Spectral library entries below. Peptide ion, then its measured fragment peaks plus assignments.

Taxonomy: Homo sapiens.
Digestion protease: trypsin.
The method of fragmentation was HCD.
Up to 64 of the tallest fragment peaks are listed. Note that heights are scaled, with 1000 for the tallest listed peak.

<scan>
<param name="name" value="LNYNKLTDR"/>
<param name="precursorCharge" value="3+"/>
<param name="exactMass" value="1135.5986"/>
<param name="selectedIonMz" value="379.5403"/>
<masses>84.045 84.081 86.097 87.056 88.040 101.071 102.055 110.072 112.087 114.103 120.081 129.066 129.102 130.050 130.065 130.086 132.081 136.076 142.123 143.118 147.113 158.092 159.076 159.092 159.113 169.134 170.060 175.119 183.113 185.165 187.087 187.144 211.107 213.159 215.139 226.119 228.134 233.092 235.144 250.118 260.139 261.087 263.139 278.113 288.134 288.203 290.145 296.197 310.176 315.178 358.219 391.193 402.209 417.244 504.278 513.241 528.278 531.252 545.304 572.307 632.372 658.389 717.332 746.415</masses>
<heights>126 215 1000 63 24 79 117 28 29 41 68 27 186 21 153 22 26 167 22 45 54 28 18 64 157 24 17 199 46 109 24 311 21 58 53 28 27 32 18 71 58 20 21 27 42 49 17 20 52 44 18 104 133 31 106 36 21 54 195 39 47 26 17 49</heights>
<ann>"" "immonium K-NH3" "immonium L/I" "immonium N" "immonium D" "" "" "" "immonium R-NH3" "" "" "" "" "" "" "" "" "immonium Y" "" "" "" "y1-NH3+" "" "" "" "" "" "y1+" "" "" "" "" "b2-NH3+" "" "" "" "b2+" "" "" "" "" "" "" "" "" "" "y2+" "" "" "" "" "b3+" "" "" "y4+" "" "" "" "" "" "y5+" "" "" "b6+"</ann>
</scan>
Est. probability: 0.99

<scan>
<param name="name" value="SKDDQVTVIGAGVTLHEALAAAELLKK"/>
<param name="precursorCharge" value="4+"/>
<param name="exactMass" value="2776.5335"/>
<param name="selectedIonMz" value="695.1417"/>
<masses>199.143 199.180 201.123 213.160 215.139 216.134 219.149 226.367 226.377 227.102 227.176 228.134 231.521 240.145 242.149 242.186 256.202 257.161 258.145 267.108 275.208 288.155 317.135 359.119 378.680 387.686 388.291 481.276 501.374 541.228 574.246 607.762 630.419 636.346 647.375 657.287 673.316 687.366 701.455 703.916 708.368 721.382 754.445 756.348 763.408 772.492 774.361 832.488 843.525 855.420 868.013 868.507 873.430 891.486 896.521 900.513 949.513 953.058 953.557 1027.646 1156.688 1293.741 1294.746 1517.817</masses>
<heights>123 231 373 252 168 241 221 160 530 180 180 158 127 388 170 386 212 126 275 138 371 169 608 151 158 127 144 141 203 197 229 123 203 179 199 164 572 126 175 145 130 389 142 550 299 275 721 346 296 261 169 234 1000 177 769 228 158 166 312 216 213 295 306 164</heights>
<ann>"" "int LL-CO" "int VT" "int VI" "int TL" "b2+" "" "" "" "" "int LL" "int QV" "" "" "int IGA" "int LK" "" "" "int GVT" "int HE" "y2+" "" "" "int DDQ" "b7-H2O++" "b7++" "y3+" "" "y4+" "" "b5+" "" "y5+" "" "y12++" "" "b6+" "" "y6+" "y13++" "" "" "y14++" "b7-H2O+" "" "y7+" "b7+" "y16++" "y8+" "b8-H2O+" "y17++" "" "b8+" "" "y18++" "" "" "y19++" "y19++ 13C" "y10+" "y11+" "y12+" "y12+ 13C" ""</ann>
</scan>
Est. probability: 0.99

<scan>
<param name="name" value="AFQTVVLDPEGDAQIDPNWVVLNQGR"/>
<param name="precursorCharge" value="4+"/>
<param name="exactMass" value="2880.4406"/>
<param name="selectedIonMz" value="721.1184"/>
<masses>199.107 199.144 200.103 201.123 203.179 212.103 213.087 213.160 219.113 227.102 230.112 232.140 243.109 244.092 258.108 258.160 276.134 286.139 286.175 287.135 288.148 300.191 302.492 330.253 347.173 357.176 360.198 370.186 398.182 399.150 401.219 413.214 430.208 448.218 470.187 474.241 487.216 497.249 514.178 519.291 526.296 529.276 547.287 587.325 598.246 612.276 628.342 646.356 662.323 681.421 686.393 689.320 711.331 785.388 785.461 826.354 881.147 914.169 914.836 971.545 1037.457 1182.630 1253.661 1298.658</masses>
<heights>57 48 79 104 48 399 73 72 104 130 48 72 45 45 83 58 83 58 46 54 50 45 86 44 94 45 50 49 125 222 49 50 206 105 77 368 56 45 56 49 51 237 142 484 96 43 58 64 46 67 1000 48 54 52 421 130 119 59 44 117 66 187 46 54</heights>
<ann>"int PE-CO" "int VV" "int AQ" "int TV" "" "int PN" "int DP" "int VL" "b2+" "int PE" "int QT" "y2+" "int NQ" "int GDA" "" "" "int FQ" "" "" "" "" "int TVV" "" "" "b3+" "int QID" "y3+" "" "int PNW" "int DPEG" "" "int LNQG" "b4-H2O+" "b4+" "int PEGDA" "y4+" "" "int PNWV" "" "a5+" "" "b5-H2O+" "b5+" "y5+" "int PEGDAQ" "" "b6-H2O+" "b6+" "" "" "y6+" "" "" "" "y7+" "" "" "" "" "y8+" "" "y10+" "" ""</ann>
</scan>
Est. probability: 0.99

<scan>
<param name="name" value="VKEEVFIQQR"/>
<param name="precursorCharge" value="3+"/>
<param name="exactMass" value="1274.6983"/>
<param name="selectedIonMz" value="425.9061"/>
<masses>89.072 101.071 102.055 110.072 115.087 120.081 129.066 129.102 130.086 131.082 136.076 143.118 147.113 156.077 157.134 171.149 175.119 177.102 183.149 185.165 186.124 197.128 199.144 200.103 200.139 215.139 219.150 225.124 225.369 225.383 228.134 233.165 258.145 282.217 286.152 294.181 299.208 302.498 303.177 304.165 315.130 318.193 327.203 336.203 380.158 402.247 409.209 413.226 414.209 431.236 486.256 501.315 514.250 520.241 542.305 544.320 585.324 591.280 608.303 633.326 637.349 691.390 732.394 778.458</masses>
<heights>61 126 150 194 43 1000 152 826 130 47 205 38 248 74 38 193 261 69 79 75 37 436 114 61 63 232 45 51 37 153 245 58 53 93 73 245 137 47 143 41 71 54 247 65 37 51 124 56 106 608 54 130 51 95 95 359 58 37 267 48 56 81 86 47</heights>
<ann>"" "immonium Q" "immonium E" "" "" "immonium F" "" "" "" "" "" "" "" "" "" "" "y1+" "" "" "" "" "" "" "" "" "" "" "" "" "" "" "" "" "" "y2-NH3+" "" "" "" "y2+" "" "" "" "" "" "" "" "" "y3-H2O+" "y3-NH3+" "y3+" "b4+" "" "" "" "" "y4+" "b5+" "" "" "" "" "y5+" "b6+" ""</ann>
</scan>
Est. probability: 0.98